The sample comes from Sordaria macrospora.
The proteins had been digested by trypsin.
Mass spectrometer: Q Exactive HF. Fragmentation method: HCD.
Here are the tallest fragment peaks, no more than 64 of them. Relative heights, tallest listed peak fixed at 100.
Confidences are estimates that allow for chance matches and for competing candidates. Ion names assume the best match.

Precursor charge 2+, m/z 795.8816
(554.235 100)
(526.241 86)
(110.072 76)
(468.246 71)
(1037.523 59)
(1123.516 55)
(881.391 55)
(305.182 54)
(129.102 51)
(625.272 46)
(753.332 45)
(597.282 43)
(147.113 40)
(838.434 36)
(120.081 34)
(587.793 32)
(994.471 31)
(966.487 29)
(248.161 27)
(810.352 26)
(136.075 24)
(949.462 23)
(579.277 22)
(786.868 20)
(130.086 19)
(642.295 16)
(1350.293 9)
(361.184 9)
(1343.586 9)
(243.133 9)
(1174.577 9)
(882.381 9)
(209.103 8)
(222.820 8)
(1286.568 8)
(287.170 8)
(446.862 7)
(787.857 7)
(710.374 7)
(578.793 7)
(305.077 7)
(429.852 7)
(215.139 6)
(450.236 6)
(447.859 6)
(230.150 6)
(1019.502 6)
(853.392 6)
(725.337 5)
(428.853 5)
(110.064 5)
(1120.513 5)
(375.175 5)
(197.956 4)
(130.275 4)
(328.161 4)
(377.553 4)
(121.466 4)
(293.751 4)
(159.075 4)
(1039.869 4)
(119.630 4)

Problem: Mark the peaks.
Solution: 147.113 y1 +K, 248.161 y2 +T, 305.182 y3 +G, 468.246 y4 +Y, 597.282 y5 +E, 710.374 y6 +I, 838.434 y8 +GA, 966.487 y9 +Q, 1037.523 y10 +A, 1174.577 y11 +H, 587.793 y11^2, 554.235 b5, 625.272 b6 +A, 753.332 b7 +Q, 810.352 b8 +G, 881.391 b9 +A, 994.471 b10 +I, 1123.516 b11 +E, 1286.568 b12 +Y, 1343.586 b13 +G, 129.102 y1-H2O, 130.086 y1-NH3, 230.150 y2-H2O, 287.170 y3-H2O, 450.236 y4-H2O, 579.277 y5-H2O, 949.462 y9-NH3, 1019.502 y10-H2O, 578.793 y11-H2O^2, 526.241 a5, 725.337 a7, 853.392 a9, 786.868 precursor-H2O^2, 159.075 int(GT), 209.103 int(HA), 215.139 int(IE-CO), 243.133 int(IE), 328.161 int(AQGA), 110.072 imm(H), 120.081 imm(F), 136.075 imm(Y)

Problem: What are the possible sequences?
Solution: [Gln->pyro-Glu]-QGTFHAQGAIEYGTK [very high]

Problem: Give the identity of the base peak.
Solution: m/z 554.235, ion b5, the first 5 residues (QGTFH), charge 1+.